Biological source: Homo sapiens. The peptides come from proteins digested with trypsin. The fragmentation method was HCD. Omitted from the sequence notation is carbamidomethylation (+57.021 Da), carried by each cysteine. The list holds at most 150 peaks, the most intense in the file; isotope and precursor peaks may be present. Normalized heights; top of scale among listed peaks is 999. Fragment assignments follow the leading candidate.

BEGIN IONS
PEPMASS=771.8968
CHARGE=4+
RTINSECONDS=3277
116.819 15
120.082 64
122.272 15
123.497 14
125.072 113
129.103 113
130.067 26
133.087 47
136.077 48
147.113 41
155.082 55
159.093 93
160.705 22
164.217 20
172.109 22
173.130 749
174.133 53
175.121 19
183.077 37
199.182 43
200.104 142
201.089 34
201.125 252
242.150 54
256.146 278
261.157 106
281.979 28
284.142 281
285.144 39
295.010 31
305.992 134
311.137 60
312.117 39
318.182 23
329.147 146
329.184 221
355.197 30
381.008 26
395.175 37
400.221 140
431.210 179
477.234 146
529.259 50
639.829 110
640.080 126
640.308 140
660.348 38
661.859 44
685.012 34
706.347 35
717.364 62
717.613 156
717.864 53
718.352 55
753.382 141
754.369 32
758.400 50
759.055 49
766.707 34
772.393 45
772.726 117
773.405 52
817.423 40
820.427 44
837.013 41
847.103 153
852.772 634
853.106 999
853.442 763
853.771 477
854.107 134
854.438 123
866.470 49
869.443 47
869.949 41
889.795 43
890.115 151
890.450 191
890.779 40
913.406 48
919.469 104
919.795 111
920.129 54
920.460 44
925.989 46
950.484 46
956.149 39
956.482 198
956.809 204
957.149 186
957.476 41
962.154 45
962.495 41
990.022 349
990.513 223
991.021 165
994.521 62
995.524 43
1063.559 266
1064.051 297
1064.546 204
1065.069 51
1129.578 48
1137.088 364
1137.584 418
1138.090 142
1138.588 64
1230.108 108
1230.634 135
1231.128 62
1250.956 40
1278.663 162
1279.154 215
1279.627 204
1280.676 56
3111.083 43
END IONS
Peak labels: immonium F (120.082), y1-H2O (129.103), immonium Y (136.077), y1 (147.113), immonium W (159.093), internal QA-CO (172.109), a2 (173.130), a2 M+1 (174.133), internal AE-H2O (183.077), internal QA (200.104), internal AE (201.089), b2 (201.125), internal LQ (242.150), internal PW-CO (256.146), y2 (261.157), internal PW (284.142), internal PW M+1 (285.144), internal QAE-H2O (311.137), internal QAE (329.147), b3 (329.184), b4 (400.221), internal PWF (431.210), y4 (477.234), b5 (529.259), y5 (640.308), y18+++ (660.348), y11++ (661.859), y6 (753.382), y13-NH3++ (754.369), y20+++ (758.400), y21+++ (820.427), y22+++ (852.772), y22+++ M+1 (853.106), y22+++ M+2 (853.442), y22+++ M+3 (853.771), y7 (866.470), y15++ (869.443), y15++ M+1 (869.949), y24+++ (919.469), y24+++ M+1 (919.795), y24+++ M+2 (920.129), y24+++ M+3 (920.460), y16++ (925.989), y25+++ (962.154), y25+++ M+1 (962.495), y18++ (990.022), y8 (994.521), y8 M+1 (995.524), y19++ (1063.559), y19++ M+1 (1064.051), y19++ M+2 (1064.546), y20++ (1137.088), y20++ M+1 (1137.584), y20++ M+2 (1138.090), y20++ M+3 (1138.588), y22++ (1278.663), y22++ M+1 (1279.154)
Putative peptide: SLQAEPWFFGAIGRSDAEKQLLYSENK
Estimated confidence: very high
Modifications: none | Mass error: +7.4 ppm | Precursor neutral mass: 3083.558 Da | Residues whose order the peaks leave open: S1-L2, G10-A11, G13-D16, A17-K19, S24-E25